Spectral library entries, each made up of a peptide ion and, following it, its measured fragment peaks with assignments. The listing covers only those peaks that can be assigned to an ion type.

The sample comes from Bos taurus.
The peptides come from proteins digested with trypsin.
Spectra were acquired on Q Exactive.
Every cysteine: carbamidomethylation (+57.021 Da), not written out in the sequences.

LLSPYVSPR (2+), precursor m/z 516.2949
[72.081,49%] <Imm-V>
[86.097,100%] <Imm-L/I>
[136.075,10%] <Imm-Y>
[157.097,28%] <int(SP-28)>
[173.128,5%] <int(LS-28)>
[175.118,28%] <y1>
[185.091,17%] <int(SP)>
[199.180,36%] <a2>
[201.123,12%] <int(LS)>
[227.174,21%] <b2>
[255.145,5%] <y2-17>
[359.202,14%] <y3>
[359.697,11%] <y6^2>
[458.270,21%] <y4>
[621.334,18%] <y5>
[718.386,33%] <y6>
[805.417,26%] <y7>
Match probability: 99%

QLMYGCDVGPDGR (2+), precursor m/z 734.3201
[104.053,46%] <Imm-M>
[136.075,42%] <Imm-Y>
[214.154,58%] <a2>
[224.139,44%] <b2-18>
[232.140,100%] <y2>
[242.149,42%] <b2>
[356.163,15%] <b3-17>
[501.241,49%] <y5>
[600.307,71%] <y6>
[932.384,95%] <y9>
[1095.451,82%] <y10>
[1226.487,70%] <y11>
Match probability: 99%